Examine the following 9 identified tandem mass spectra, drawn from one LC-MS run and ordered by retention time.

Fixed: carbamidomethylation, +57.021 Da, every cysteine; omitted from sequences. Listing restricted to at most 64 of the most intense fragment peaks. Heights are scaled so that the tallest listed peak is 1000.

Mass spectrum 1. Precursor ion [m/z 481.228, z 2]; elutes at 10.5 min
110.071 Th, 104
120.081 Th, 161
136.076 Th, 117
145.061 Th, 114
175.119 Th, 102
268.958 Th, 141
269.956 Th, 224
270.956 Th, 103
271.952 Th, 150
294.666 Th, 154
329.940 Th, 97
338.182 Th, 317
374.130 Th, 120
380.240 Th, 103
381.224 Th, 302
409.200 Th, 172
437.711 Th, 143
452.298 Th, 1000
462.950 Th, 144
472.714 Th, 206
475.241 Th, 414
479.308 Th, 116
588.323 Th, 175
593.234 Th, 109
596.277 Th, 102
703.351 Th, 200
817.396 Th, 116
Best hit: SGNDLHYR (confidence 0.99)
PTMs: none | Molecular formula: C40H60N14O14 | Calculated mass: 960.4413 Da | Backbone bonds with an ion: 7 of 7 | Order taken from the database: none
Peak assignments: 110.071 [imm H]; 136.076 [imm Y]; 145.061 [b2]; 175.119 [y1]; 294.666 [y4²⁺]; 338.182 [y2]; 374.130 [b4]; 409.200 [y6²⁺]; 437.711 [y7²⁺]; 472.714 [precursor-NH3²⁺]; 475.241 [y3]; 588.323 [y4]; 703.351 [y5]; 817.396 [y6]

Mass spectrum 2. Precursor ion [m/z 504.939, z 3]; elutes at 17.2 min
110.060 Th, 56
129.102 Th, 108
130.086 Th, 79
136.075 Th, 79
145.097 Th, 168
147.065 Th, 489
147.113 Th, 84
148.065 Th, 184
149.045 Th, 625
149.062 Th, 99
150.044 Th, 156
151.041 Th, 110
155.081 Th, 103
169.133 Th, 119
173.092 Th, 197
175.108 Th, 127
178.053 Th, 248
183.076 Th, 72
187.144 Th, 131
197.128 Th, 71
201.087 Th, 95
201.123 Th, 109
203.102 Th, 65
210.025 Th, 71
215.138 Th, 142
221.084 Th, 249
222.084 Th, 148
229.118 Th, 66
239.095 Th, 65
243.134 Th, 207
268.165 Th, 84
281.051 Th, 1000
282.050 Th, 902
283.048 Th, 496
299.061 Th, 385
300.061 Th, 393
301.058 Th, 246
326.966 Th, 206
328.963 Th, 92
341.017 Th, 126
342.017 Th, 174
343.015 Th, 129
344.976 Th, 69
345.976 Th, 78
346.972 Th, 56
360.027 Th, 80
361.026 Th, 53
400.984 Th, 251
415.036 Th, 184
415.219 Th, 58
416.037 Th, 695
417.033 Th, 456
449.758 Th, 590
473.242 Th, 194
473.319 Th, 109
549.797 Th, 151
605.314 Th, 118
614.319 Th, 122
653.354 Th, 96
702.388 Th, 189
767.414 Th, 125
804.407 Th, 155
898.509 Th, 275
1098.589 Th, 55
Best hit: ATLEAEPVNDGLRK (confidence 0.99)
PTMs: none | Molecular formula: C64H109N19O23 | Calculated mass: 1511.7944 Da | Backbone bonds with an ion: 7 of 13 | Order taken from the database: A1-T2, A5-E6, P7-V8, N9-D10, G11-R13
Peak assignments: 129.102 [y1-H2O]; 130.086 [y1-NH3]; 145.097 [a2]; 147.113 [y1]; 155.081 [b2-H2O]; 173.092 [b2]; 268.165 [b3-H2O]; 415.219 [b4]; 449.758 [y8²⁺]; 473.319 [y4]; 549.797 [y10²⁺]; 605.314 [y11-H2O²⁺]; 614.319 [y11²⁺]; 702.388 [y6]; 898.509 [y8]; 1098.589 [y10]

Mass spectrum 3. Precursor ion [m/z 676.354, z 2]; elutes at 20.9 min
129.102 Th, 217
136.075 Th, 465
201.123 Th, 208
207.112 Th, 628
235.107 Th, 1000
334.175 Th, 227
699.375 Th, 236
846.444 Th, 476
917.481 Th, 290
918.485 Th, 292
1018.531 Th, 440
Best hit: AYVTAFSQSLHK (confidence 0.90)
PTMs: none | Molecular formula: C62H94N16O18 | Calculated mass: 1350.6932 Da | Backbone bonds with an ion: 5 of 11 | Order taken from the database: A1-Y2, S7-K12
Peak assignments: 129.102 [y1-H2O]; 136.075 [imm Y]; 201.123 [int(VT)]; 207.112 [a2]; 235.107 [b2]; 334.175 [b3]; 699.375 [y6]; 846.444 [y7]; 917.481 [y8]; 918.485 [y8+i]; 1018.531 [y9]

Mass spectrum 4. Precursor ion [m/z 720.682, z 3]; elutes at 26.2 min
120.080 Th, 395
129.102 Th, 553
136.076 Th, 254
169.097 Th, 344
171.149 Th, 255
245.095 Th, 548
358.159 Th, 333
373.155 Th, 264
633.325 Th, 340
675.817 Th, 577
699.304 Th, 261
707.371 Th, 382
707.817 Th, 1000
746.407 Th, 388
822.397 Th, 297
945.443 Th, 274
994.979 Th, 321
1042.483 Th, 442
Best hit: FKDEIIPM(+15.99)QGYDENGFLK (confidence 0.90)
PTMs: oxidation on M8 | Molecular formula: C98H146N22O31S | Calculated mass: 2159.0245 Da | Backbone bonds with an ion: 5 of 17 | Order taken from the database: F1-I5, P7-Q9, G10-Y11, E13-K18
Peak assignments: 120.080 [imm F]; 129.102 [y1-H2O]; 136.076 [imm Y]; 245.095 [int(PM(+15.99))]; 358.159 [int(DEI)]; 373.155 [int(PM(+15.99)Q)]; 633.325 [b5]; 675.817 [y12-CH4SO²⁺]; 699.304 [y12-NH3²⁺]; 707.371 [y6]; 707.817 [y12²⁺]; 746.407 [b6]; 822.397 [y7]; 1042.483 [y9]

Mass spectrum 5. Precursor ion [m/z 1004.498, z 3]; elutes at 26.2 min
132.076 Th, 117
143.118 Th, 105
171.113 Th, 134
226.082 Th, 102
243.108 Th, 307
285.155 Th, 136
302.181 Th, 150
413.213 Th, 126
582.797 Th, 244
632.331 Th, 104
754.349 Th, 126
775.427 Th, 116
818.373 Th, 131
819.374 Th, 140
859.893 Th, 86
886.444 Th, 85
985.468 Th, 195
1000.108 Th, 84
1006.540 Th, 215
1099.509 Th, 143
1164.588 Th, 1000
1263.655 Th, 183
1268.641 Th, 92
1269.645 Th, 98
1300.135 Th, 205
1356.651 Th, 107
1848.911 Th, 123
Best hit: GINQPVLVM(+15.99)HGDDDQIVPYENSGVLSAK (confidence 0.90)
PTMs: oxidation on M9 | Molecular formula: C130H207N35O45S | Calculated mass: 3010.4706 Da | Backbone bonds with an ion: 8 of 27 | Order taken from the database: G1-I2, P5-D14, P18-E20, N21-K28
Peak assignments: 143.118 [a2]; 171.113 [b2]; 243.108 [int(NQ)]; 285.155 [b3]; 413.213 [b4]; 582.797 [y11²⁺]; 632.331 [y12²⁺]; 754.349 [b14²⁺]; 775.427 [y8]; 818.373 [b15²⁺]; 1164.588 [y11]; 1263.655 [y12]; 1300.135 [y24²⁺]

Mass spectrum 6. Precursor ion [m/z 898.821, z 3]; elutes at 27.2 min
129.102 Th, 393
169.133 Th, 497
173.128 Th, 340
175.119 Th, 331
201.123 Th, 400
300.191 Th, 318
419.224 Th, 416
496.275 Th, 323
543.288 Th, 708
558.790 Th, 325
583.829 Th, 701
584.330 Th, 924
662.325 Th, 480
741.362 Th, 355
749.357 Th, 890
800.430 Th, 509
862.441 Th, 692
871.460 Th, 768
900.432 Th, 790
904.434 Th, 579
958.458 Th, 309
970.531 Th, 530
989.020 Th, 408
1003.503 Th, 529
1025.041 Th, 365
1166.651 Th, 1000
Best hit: SLVSLFAGKDEPAAAAPVVAEKPAAER (confidence 0.90)
PTMs: none | Molecular formula: C120H196N32O38 | Calculated mass: 2693.4388 Da | Backbone bonds with an ion: 9 of 26 | Order taken from the database: S1-L2, S4-A7, G8-A16, P17-V18, E21-K22, P23-E26
Peak assignments: 173.128 [a2]; 175.119 [y1]; 201.123 [b2]; 300.191 [b3]; 496.275 [int(PVVAE)]; 543.288 [y5]; 583.829 [y11²⁺]; 584.330 [y11²⁺+i]; 800.430 [y7]; 871.460 [y8]; 970.531 [y9]; 989.020 [y20²⁺]; 1166.651 [y11]

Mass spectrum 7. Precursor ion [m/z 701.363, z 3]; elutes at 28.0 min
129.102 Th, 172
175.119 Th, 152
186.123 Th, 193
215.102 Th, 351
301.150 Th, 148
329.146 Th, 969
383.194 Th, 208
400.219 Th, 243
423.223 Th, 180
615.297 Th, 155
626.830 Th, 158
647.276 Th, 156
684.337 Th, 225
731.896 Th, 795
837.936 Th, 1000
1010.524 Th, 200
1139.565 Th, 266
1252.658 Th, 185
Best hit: VDNVPDPIIEHEDDIILR (confidence 0.90)
PTMs: none | Molecular formula: C92H148N24O32 | Calculated mass: 2101.0691 Da | Backbone bonds with an ion: 8 of 17 | Order taken from the database: V1-D2, P5-D6, P7-I8, H11-L17
Peak assignments: 175.119 [y1]; 215.102 [b2]; 301.150 [a3]; 329.146 [b3]; 423.223 [int(PDPI)]; 626.830 [y10²⁺]; 731.896 [y12²⁺]; 837.936 [y14²⁺]; 1010.524 [y8]; 1139.565 [y9]; 1252.658 [y10]

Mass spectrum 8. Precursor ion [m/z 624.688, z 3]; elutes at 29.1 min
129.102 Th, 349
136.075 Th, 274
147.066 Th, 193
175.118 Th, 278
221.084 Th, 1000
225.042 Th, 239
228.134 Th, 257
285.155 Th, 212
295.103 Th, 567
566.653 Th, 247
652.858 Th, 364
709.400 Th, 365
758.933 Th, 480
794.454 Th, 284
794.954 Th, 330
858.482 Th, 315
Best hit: GVQAVLPAADRFPYVIR (confidence 0.90)
PTMs: none | Molecular formula: C87H138N24O22 | Calculated mass: 1871.0418 Da | Backbone bonds with an ion: 7 of 16 | Order taken from the database: G1-V2, P7-R11, F12-I16
Peak assignments: 129.102 [a2]; 136.075 [imm Y]; 175.118 [y1]; 228.134 [int(VQ)]; 285.155 [b3]; 652.858 [y11²⁺]; 709.400 [y12²⁺]; 758.933 [y13²⁺]; 794.454 [y6]; 858.482 [y15²⁺]

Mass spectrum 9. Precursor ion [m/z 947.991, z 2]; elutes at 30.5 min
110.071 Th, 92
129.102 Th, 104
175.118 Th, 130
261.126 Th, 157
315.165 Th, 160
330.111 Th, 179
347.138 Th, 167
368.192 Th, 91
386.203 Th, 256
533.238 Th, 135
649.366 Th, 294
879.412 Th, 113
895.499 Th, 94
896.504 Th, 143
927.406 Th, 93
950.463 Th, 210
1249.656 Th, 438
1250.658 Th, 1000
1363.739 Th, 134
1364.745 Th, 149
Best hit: SVQAM(+15.99)LPAADVFPYTIR (confidence 0.90)
PTMs: oxidation on M5 | Molecular formula: C86H135N21O25S | Calculated mass: 1893.9659 Da | Backbone bonds with an ion: 7 of 16 | Order taken from the database: S1-Q3, P7-D10, V11-F12, P13-I16
Peak assignments: 175.118 [y1]; 315.165 [b3]; 347.138 [int(QAM(+15.99))]; 368.192 [b4-H2O]; 386.203 [b4]; 533.238 [b5]; 649.366 [y5]; 895.499 [y7]; 1249.656 [y11]

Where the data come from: Recorded for this sample: material: biological traces on historical clothing; extract: SDS-PAGE single band, trypsin digest. The proteins were cleaved with trypsin. Instrument: Orbitrap Astral.